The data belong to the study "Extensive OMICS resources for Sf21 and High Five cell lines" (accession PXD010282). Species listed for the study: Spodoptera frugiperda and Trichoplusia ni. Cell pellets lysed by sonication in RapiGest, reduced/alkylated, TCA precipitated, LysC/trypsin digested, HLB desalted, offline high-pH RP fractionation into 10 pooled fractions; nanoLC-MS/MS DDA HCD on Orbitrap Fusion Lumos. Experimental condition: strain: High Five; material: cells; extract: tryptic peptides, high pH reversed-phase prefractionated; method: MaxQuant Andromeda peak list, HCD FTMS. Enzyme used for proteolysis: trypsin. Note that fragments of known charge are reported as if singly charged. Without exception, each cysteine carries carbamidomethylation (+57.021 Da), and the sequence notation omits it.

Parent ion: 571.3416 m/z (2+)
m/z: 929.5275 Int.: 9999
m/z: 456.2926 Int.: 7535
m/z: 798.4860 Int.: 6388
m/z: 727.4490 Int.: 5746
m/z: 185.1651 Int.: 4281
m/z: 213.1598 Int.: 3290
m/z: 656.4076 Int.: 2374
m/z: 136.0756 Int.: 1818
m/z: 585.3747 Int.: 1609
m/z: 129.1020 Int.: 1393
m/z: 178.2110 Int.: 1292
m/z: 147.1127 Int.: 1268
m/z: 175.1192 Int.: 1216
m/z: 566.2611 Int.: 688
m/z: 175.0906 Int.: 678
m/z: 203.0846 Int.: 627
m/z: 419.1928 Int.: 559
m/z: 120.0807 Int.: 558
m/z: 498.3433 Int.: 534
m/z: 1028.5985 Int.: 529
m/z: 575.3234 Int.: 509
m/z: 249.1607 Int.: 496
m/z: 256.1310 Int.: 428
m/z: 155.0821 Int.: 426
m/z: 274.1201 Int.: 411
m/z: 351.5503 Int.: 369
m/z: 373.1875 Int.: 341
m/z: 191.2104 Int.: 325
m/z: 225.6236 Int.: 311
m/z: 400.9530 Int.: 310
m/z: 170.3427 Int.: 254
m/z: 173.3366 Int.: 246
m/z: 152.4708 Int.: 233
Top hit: IVMAAASPLIR - 99%
PTMs: none; Molecular formula: C51H92N14O13S; Bond coverage: 8 of 10
Explained peaks: 175.0906 = internal MA-CO | 175.1192 = y1 | 185.1651 = a2 | 203.0846 = internal MA | 213.1598 = b2 | 256.1310 = internal ASP | 498.3433 = y4 | 585.3747 = y5 | 656.4076 = y6 | 727.4490 = y7 | 798.4860 = y8 | 929.5275 = y9 | 1028.5985 = y10